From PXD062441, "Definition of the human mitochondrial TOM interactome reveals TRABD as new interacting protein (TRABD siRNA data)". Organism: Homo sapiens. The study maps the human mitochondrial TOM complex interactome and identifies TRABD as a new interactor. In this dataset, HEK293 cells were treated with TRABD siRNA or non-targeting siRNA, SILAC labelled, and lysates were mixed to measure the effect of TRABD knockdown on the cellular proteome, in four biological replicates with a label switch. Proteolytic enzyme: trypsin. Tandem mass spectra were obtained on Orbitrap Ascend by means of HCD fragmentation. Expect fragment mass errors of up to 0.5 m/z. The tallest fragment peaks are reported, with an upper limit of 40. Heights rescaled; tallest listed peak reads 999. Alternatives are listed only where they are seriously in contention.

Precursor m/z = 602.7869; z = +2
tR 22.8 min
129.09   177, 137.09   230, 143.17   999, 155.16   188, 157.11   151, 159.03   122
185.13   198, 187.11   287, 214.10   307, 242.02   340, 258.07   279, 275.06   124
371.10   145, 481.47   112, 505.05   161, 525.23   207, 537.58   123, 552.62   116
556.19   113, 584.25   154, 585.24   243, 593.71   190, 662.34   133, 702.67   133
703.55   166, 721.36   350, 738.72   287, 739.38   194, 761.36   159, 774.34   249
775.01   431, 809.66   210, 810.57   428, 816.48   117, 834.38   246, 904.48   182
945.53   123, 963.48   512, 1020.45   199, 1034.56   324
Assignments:
* 721.36 = y6
* 834.38 = y7
* 963.48 = y8
* 1034.56 = y9
* 242.02 = b2
* 371.10 = b3
* 143.17 = a1
* 214.10 = a2
* 593.71 = precursor-H2O 2+
Assignment: (+57.02)-IAELSEDDQK
Confidence in the match: 80%
Neutral mass: 1203.559 Da